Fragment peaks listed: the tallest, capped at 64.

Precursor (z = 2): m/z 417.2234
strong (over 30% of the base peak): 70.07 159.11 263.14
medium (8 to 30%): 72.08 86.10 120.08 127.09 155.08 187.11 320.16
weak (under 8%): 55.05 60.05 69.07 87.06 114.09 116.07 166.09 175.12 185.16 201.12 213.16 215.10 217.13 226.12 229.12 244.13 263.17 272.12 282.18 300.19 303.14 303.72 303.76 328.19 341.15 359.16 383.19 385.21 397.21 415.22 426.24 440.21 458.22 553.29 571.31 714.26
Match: SVIDVGPF
Match confidence: 0.99
Modified residues: none
Elemental formula: C39H60N8O12
Error: -1.0 ppm
Explained intensity: 90%
Bond coverage: 6 of 7
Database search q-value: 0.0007
Species: Fructobacillus tropaeoli
Cleavage: one end was not made by the enzyme
Fragment matches: 166.09 y1 | 263.14 y2 | 320.16 y3 | 187.11 b2 | 300.19 b3 | 415.22 b4 | 571.31 b6 | 282.18 b3-H2O | 397.21 b4-H2O | 553.29 b6-H2O | 60.05 a1 | 159.11 a2 | 127.09 int GP-CO | 155.08 int GP | 185.16 int VI-CO | 201.12 int ID-CO | 213.16 int VI | 215.10 int DV | 229.12 int ID | 272.12 int DVG | 328.19 int VID | 385.21 int IDVG | 70.07 imm P | 72.08 imm V | 86.10 imm L/I | 120.08 imm F

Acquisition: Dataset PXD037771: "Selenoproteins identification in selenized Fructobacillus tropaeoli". The sample under study is from Fructobacillus tropaeoli. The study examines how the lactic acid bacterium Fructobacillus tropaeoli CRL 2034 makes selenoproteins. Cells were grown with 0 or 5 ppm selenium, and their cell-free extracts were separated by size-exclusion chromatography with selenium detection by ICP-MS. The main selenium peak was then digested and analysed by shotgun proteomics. Experimental condition: strain: CRL 2034; material: cell-free extract; medium: MRSf; time: 24 h growth; extract: size-exclusion chromatography selenium peak fraction, trypsin digest. The protein sample was treated with trypsin for digestion. Precursors were fragmented using HCD; instrument: Q Exactive HF.